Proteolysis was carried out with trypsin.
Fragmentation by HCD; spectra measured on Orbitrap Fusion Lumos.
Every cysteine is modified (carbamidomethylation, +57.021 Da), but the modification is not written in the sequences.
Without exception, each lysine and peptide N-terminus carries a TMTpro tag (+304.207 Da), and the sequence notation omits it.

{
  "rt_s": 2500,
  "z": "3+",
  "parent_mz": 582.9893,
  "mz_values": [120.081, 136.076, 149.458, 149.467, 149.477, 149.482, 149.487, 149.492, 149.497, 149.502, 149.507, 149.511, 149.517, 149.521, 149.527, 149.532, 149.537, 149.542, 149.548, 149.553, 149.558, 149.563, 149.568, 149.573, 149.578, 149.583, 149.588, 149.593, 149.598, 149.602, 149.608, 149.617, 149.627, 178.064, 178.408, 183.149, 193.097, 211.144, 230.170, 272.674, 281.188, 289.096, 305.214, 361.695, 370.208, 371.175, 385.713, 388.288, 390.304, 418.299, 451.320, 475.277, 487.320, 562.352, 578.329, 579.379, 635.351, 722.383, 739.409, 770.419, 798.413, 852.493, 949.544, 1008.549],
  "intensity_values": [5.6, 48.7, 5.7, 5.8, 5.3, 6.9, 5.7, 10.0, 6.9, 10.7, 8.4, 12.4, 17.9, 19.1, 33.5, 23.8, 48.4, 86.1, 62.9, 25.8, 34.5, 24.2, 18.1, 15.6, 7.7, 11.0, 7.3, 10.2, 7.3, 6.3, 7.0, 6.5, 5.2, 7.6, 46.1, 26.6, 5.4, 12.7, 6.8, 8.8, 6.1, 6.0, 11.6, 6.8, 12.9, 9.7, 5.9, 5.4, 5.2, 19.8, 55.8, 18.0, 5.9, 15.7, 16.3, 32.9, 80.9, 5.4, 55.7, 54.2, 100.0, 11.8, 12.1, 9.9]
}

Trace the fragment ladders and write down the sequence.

With m/z 582.9893 and charge 3+, the precursor has a neutral mass of 1745.946 Da.

y series, read from the C-terminus, starting from water plus a proton (19.018):
y1 451.320: +432.302 = K(+304.21)
y2 579.379: +128.059 = Q
y3 739.409: +160.030 = C(+57.02)
y4 852.493: +113.084 = L/I
y5 949.544: +97.051 = P
Remainder from the last y ion to MH+: 797.41 = unidentified residues

b series (read from the N-terminus; start 1.007, a proton):
b1 418.299: +417.292 = L/I with the terminal +304.21
b2 578.329: +160.030 = C(+57.02)
b3 635.351: +57.022 = G
b4 798.413: +163.062 = Y
b6 1008.549: +210.136 = a gap consistent with L/I + P
Mass difference, last b ion to MH+ minus H2O: 720.39 = unidentified residues

Matched to LCGYPLCQK, 1745.945 Da calc. The steps do not tell L from I, so the letters chosen there are not shown by the ladders.

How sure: 99%
Peak assignments:
- 798.41: b4
- 635.35: b3
- 451.32: y1
- 739.41: y3
- 770.42: a4
- 136.08: imm Y
- 579.38: y2
- 418.30: b1
- 475.28: y5++
- 578.33: b2
- 562.35: y2-NH3
- 370.21: y3++
- 949.54: y5
- 852.49: y4
- 305.21: whole tag
- 1008.55: b6
- 371.18: int(PLC)
- 361.70: y3-NH3++
- 722.38: y3-NH3
- 390.30: a1